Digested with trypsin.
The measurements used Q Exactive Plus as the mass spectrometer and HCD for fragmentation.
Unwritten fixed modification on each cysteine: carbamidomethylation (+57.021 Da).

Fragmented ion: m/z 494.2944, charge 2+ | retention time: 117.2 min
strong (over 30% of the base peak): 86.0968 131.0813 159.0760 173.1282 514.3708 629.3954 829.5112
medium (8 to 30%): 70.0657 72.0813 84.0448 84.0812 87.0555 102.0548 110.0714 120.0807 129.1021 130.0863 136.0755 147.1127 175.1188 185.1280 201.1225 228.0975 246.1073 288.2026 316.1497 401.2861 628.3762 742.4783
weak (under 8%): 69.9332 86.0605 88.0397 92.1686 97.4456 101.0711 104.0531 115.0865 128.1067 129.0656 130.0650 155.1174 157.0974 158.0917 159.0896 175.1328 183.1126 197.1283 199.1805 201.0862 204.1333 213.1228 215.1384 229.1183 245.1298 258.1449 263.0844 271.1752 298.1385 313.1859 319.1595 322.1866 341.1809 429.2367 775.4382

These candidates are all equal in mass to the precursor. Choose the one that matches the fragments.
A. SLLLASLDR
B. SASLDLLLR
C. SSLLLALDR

Choose B, SASLDLLLR. b and y ions with a match: 2 for A, 9 for B and 1 for C.

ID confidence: very strong
Fragment assignments: 175.1188 y1 | 288.2026 y2 | 401.2861 y3 | 514.3708 y4 | 629.3954 y5 | 742.4783 y6 | 829.5112 y7 | 159.0760 b2 | 246.1073 b3 | 158.0917 y1-NH3 | 271.1752 y2-NH3 | 228.0975 b3-H2O | 341.1809 b4-H2O | 131.0813 a2 | 173.1282 SL-CO internal | 183.1126 SL-H2O internal | 201.1225 SL internal | 229.1183 LD internal | 298.1385 SLD-H2O internal | 316.1497 SLD internal | 429.2367 SLDL internal | 86.0968 imm L/I | 88.0397 imm D